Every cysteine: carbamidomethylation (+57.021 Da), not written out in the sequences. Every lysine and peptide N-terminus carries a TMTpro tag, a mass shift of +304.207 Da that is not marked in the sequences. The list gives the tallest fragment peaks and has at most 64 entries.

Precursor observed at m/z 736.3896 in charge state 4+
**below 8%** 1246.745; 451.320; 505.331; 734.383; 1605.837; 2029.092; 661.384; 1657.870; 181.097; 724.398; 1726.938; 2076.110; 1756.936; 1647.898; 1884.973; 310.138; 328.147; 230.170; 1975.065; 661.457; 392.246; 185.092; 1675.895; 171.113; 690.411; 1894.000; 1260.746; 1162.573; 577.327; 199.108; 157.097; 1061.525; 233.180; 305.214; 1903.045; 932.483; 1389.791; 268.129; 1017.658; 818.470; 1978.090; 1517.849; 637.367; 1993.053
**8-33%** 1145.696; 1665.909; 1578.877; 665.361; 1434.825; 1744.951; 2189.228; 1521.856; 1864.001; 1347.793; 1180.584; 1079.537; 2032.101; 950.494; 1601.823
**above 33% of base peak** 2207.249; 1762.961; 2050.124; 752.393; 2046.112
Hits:
1) SLCSPTETPSGSSTTPSSGRPLK | confident, 99%
Modifications: only the fixed ones
Chemical formula: C111[13C]14H210N30[15N]4O44S
Intensity explained: 55%
Bond coverage: 16 of 22
Protein: Protein bassoon (Bsn, O88778)
Measured neutral mass: 2941.529 Da
Peptide ends: one end was not made by the enzyme
Order not shown by the fragments: P5-T6, P16-R20, P21-L22
Marked peaks: {"y_1+": 451.320, "y_3+": 661.457, "y_8+": 1145.696, "y_9+": 1246.745, "y_10+": 1347.793, "y_11+": 1434.825, "y_12+": 1521.856, "y_13+": 1578.877, "y_14+": 1665.909, "y_15+": 1762.961, "y_16+": 1864.001, "y_17+": 1993.053, "b_1+": 392.246, "b_2+": 505.331, "b_3+": 665.361, "b_4+": 752.393, "b_6+": 950.494, "b_7+": 1079.537, "b_8+": 1180.584, "y_14-H2O+": 1647.898, "y_15-H2O+": 1744.951, "b_4-H2O+": 734.383, "b_6-H2O+": 932.483, "b_7-H2O+": 1061.525, "b_8-H2O+": 1162.573, "a_3+": 637.367, "a_4+": 724.398, "int(SP-CO)": 157.097, "int(PT-CO)": 171.113, "int(PT-H2O)": 181.097, "int(SP)": 185.092, "int(PT)": 199.108, "tag ion": 305.214}

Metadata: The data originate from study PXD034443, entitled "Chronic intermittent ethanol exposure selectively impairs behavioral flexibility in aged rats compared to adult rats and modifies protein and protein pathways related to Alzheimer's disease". The sample derives from Rattus norvegicus. The sample: material: hippocampus; time: aged (70 weeks old at start); tmt mix: ethanol gavage and water gavage rats; fraction: 6. Peptides were produced with trypsin as the protease. The mass spectrometer was Q Exactive HF.